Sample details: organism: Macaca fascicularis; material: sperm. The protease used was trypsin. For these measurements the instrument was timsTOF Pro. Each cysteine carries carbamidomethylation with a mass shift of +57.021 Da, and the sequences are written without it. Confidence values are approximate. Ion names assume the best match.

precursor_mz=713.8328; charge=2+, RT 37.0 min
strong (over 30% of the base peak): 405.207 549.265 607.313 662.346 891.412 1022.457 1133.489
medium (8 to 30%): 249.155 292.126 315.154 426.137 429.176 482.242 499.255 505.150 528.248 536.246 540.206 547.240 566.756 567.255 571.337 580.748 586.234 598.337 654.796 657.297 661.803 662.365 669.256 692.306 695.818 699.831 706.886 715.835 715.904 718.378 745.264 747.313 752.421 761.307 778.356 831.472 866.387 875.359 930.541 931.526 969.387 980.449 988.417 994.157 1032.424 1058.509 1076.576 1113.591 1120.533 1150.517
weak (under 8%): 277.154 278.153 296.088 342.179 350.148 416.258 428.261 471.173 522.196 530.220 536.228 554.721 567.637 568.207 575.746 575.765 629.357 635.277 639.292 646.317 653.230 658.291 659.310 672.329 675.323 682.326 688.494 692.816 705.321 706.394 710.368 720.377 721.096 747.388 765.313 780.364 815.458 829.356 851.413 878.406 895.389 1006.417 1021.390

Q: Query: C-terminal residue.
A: Lysine (K)

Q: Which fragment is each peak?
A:
y4	549.27
y5 +L	662.35
y7 +ND	891.41
y8 +M	1022.46
y9 +Q	1150.52
y9++	575.77
y10++ +Y	657.30
b2 +LY	277.15
b3 +Q	405.21
b4 +M	536.25
b6 +ND	765.31
b7 +L	878.41
y9-H2O++	566.76
y9-NH3++	567.26
b6-H2O	747.31
b8-NH3	1021.39
b9-H2O	1133.49
a2	249.16
precursor-NH3++	705.32

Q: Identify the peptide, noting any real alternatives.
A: LYQMNDLCIEK, 0.98

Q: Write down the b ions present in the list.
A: b2, b3, b4, b6 and b7.

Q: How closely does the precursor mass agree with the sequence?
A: Expected m/z 713.8389; deviation -8.5 ppm.

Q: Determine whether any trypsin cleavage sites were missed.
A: No, none.